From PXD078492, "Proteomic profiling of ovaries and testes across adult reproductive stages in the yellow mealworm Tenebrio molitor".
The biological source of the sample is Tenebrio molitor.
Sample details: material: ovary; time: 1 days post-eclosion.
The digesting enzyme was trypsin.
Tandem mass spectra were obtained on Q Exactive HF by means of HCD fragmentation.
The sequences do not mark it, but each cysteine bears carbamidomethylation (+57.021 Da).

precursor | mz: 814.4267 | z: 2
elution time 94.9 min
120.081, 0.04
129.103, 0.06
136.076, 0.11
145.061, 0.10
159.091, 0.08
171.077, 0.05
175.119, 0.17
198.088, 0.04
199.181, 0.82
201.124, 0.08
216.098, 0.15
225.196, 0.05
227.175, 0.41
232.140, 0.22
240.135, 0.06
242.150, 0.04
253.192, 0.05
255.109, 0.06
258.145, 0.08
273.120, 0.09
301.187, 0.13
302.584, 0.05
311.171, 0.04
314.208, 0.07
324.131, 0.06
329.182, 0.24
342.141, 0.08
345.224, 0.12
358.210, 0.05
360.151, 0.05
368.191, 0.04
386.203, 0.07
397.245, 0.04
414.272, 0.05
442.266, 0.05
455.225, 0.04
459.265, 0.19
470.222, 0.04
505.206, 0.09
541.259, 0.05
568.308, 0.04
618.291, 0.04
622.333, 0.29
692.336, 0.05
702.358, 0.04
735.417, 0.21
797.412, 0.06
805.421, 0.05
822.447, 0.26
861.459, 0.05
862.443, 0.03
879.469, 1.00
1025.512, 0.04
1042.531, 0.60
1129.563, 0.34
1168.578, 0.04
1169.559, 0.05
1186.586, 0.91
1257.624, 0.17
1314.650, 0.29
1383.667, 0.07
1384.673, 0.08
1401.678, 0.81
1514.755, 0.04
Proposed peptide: ILSGAGSYGSLYNLGR
Assignment confidence: high
Not ruled out: -
Modified residues: none
Precursor error: +1.4 ppm
Explained intensity: 86%
Backbone bonds with an ion: 15 of 15
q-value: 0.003
From protein: 56 kDa early-staged encapsulation-inducing protein (enp-2, Q9Y1W6)
Residues: 283-298
Taxon: Tenebrio molitor
Neutral mass: 1626.839 Da
Peptide ends: one end was not made by the enzyme
Peak annotations:
136.076: immonium Y
145.061: internal SG
175.119: y1
198.088: internal SGA-H2O
199.181: a2
201.124: internal LS
216.098: internal SGA
227.175: b2
232.140: y2
240.135: internal LSG-H2O
258.145: internal LSG
273.120: internal SGAG
314.208: b3
329.182: internal LSGA
345.224: y3
414.272: a5
442.266: b5
459.265: y4
568.308: b7-H2O
622.333: y5
692.336: y14-H2O^2+
735.417: y6
805.421: parent-H2O^2+
822.447: y7
861.459: y8-H2O
862.443: y8-NH3
879.469: y8
1025.512: y9-NH3
1042.531: y9
1129.563: y10
1168.578: y11-H2O
1169.559: y11-NH3
1186.586: y11
1257.624: y12
1314.650: y13
1383.667: y14-H2O
1384.673: y14-H2O isotope
1401.678: y14
1514.755: y15